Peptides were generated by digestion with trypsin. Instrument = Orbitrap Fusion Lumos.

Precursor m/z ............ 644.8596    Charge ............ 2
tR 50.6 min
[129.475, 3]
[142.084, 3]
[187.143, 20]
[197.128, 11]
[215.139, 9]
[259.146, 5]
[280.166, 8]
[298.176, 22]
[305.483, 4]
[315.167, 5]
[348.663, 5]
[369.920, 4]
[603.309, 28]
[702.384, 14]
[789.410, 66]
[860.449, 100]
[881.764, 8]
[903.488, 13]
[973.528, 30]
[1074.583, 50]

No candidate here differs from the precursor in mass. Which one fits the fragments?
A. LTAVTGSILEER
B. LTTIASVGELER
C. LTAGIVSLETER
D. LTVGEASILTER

B

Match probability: 0.99
Identified fragments:
- y5, 603.309
- y6, 702.384
- y7, 789.410
- y8, 860.449
- y9, 973.528
- y10, 1074.583
- b2, 215.139
- b2-H2O, 197.128
- b3-H2O, 298.176
- a2, 187.143
- int(ASVG), 315.167